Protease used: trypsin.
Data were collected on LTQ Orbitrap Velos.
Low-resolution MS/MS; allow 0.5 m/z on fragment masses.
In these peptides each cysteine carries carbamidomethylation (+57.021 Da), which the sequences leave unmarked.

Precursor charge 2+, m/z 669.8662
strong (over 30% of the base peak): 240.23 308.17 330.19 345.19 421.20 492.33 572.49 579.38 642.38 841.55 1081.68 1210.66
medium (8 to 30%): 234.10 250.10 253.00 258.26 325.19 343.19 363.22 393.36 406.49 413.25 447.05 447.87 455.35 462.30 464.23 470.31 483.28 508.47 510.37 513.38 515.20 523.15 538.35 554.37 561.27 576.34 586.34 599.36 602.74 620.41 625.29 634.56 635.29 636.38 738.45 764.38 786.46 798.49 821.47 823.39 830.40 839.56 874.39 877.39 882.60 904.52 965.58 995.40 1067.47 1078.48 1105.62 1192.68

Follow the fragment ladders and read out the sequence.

With a charge of 2+, the precursor at m/z 669.8662 amounts to 1337.718 Da as a neutral molecule.

y ions in order from the C-terminus, measured from water plus a proton (19.018):
y2 234.10: +215.08 = a gap (could be K/Q + S, or N + T, in either order)
y4 462.30: +228.20 = a gap (could be D + L/I, or E + V, or M + P, or N + N, in either order)
y5 625.29: +162.99 = Y
y6 738.45: +113.16 = L/I
y7 839.56: +101.11 = T
y9 1081.68: +242.12 = a gap (could be E + L/I, or K/Q + N, in either order)
y10 1210.66: +128.98 = E
The whole peptide (MH+) lies 128.07 above the last y ion, matching K/Q

From a start of one proton (1.007), the b ions read from the N-terminal end:
b2 258.26: +257.25 = a gap (could be A + W, or C(+57.02) + P, or E + K/Q, or R + T, in either order)
b? 877.39: +619.13 = unidentified residues
b? 1105.62: +228.23 = a gap (could be D + L/I, or E + V, or M + P, or N + N, in either order)
b? 1192.68: +87.06 = S
Delta (MH+ - H2O - last b): 128.03 = K/Q

Reading, N- to C-terminus: (K/Q)E{242.12}TLY{228.23}S(K/Q) (unresolved stretches are given as masses). Mass does not tell L from I, so L stands for either.

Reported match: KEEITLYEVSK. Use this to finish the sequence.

242.12: EI, 242.127 by calculation
228.23: EV, 228.111 by calculation
The peptide's calculated mass is 1337.708 Da.

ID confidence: 98%
Labelled peaks: 234.10 y2 | 462.30 y4 | 625.29 y5 | 738.45 y6 | 839.56 y7 | 1081.68 y9 | 1210.66 y10 | 258.26 b2 | 877.39 b7 | 1105.62 b9 | 1192.68 b10 | 821.47 y7-H2O | 240.23 b2-H2O | 483.28 b4-NH3